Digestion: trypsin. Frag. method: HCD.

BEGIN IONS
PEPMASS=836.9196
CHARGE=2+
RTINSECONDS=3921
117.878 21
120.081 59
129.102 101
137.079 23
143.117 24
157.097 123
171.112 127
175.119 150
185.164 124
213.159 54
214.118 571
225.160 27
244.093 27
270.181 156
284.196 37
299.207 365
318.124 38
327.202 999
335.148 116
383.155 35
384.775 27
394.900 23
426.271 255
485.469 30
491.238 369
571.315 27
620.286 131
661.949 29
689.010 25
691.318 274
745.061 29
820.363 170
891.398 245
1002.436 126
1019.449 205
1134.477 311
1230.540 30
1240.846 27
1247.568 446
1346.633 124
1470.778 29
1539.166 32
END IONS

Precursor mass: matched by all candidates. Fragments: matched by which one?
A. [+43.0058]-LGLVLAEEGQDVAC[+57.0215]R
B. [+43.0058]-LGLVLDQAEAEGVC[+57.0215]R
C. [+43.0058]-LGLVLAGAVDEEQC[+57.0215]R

Answer: B
Ion matches (b and y): 10 for A, 15 for B and 9 for C.

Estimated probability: 99%
Ion assignments:
a1 129.10
int(GL-CO) 143.12
b1 157.10
int(GL) 171.11
y1 175.12
int(LV-CO) 185.16
int(LV) 213.16
b2 214.12
int(DQ) 244.09
int(GLV) 270.18
a3 299.21
y2-NH3 318.12
b3 327.20
y2 335.15
b4 426.27
y4 491.24
y5 620.29
y6 691.32
y7 820.36
y8 891.40
y9-NH3 1002.44
y9 1019.45
y10 1134.48
y11-NH3 1230.54
y11 1247.57
y12 1346.63